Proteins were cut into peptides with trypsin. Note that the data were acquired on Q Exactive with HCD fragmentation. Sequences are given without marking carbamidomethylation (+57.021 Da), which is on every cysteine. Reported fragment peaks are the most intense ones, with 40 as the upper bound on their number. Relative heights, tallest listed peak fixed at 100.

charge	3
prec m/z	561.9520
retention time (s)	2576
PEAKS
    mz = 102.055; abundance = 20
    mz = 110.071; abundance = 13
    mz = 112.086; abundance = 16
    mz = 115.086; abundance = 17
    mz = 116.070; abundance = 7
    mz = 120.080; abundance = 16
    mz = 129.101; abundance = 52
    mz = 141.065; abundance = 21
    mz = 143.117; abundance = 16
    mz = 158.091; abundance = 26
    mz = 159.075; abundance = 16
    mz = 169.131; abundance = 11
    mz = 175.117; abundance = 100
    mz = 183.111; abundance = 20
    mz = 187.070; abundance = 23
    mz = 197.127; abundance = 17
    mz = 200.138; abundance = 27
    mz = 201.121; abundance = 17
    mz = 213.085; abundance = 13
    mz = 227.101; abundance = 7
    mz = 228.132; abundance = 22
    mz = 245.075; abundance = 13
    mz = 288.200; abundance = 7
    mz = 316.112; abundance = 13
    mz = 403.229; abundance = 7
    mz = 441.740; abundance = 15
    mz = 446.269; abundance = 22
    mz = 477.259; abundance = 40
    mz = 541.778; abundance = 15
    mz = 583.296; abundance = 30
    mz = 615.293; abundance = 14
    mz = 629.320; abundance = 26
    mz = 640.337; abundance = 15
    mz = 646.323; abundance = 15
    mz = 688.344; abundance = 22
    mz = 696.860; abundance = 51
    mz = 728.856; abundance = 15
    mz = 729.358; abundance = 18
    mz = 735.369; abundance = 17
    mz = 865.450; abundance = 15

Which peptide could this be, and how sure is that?
* GGINLM(+15.99)EAPRPELDR (prob. 99%)

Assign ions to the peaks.
102.055 [Imm-E], 112.086 [Imm-R-NH3], 158.091 [y1-NH3], 175.117 [y1], 200.138 [a3], 228.132 [b3], 403.229 [y3], 441.740 [y7^2+], 477.259 [y8^2+], 541.778 [y9^2+], 583.296 [y10-CH4SO^2+], 615.293 [y10^2+], 629.320 [y5], 696.860 [y12-CH4SO^2+], 728.856 [y12^2+], 729.358 [y12^2+ isotope], 865.450 [y7-NH3]